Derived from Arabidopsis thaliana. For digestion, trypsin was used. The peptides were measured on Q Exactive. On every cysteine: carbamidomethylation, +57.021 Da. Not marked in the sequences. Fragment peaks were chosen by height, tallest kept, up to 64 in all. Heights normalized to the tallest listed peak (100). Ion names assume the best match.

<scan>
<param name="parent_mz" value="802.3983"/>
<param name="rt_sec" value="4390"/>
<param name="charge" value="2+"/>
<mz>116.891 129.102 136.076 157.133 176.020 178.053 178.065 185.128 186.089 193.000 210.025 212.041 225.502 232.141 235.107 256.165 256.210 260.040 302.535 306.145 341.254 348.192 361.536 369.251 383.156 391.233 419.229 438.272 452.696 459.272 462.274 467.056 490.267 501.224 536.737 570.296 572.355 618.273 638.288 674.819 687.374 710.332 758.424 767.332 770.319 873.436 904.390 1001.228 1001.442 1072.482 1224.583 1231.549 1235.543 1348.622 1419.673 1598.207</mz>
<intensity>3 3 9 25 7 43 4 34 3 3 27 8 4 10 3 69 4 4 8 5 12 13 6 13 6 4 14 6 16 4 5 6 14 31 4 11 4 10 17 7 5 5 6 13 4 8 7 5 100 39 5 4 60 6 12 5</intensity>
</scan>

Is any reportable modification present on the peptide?
No modifications to list.

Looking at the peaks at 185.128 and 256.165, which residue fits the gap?
Observed difference: 71.037. Matching residue: alanine (A). Residue mass: 71.037.

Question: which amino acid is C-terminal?
R (arginine).

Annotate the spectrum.
232.141 is y2, 638.288 is y6, 767.332 is y7, 904.390 is y8, 452.696 is y8++, 1001.442 is y9, 501.224 is y9++, 1072.482 is y10, 536.737 is y10++, 1235.543 is y11, 618.273 is y11++, 1348.622 is y12, 674.819 is y12++, 1419.673 is y13, 710.332 is y13++, 185.128 is b2, 256.165 is b3, 369.251 is b4, 419.229 is b8++, 157.133 is a2, 341.254 is a4, 235.107 is YA internal, 348.192 is AIY internal, 136.076 is Imm-Y

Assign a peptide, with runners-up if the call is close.
AIAIYAPHEGGYEGR (0.99)

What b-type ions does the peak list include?
b2, b3, b4 and b8.

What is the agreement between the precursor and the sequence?
The computed m/z is 802.3968; the error is therefore +1.9 ppm.

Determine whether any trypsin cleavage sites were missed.
Zero missed sites.

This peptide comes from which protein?
NAD(P)H-quinone oxidoreductase subunit N, chloroplastic (ndhN, Q9LVM2), residues 74 to 88.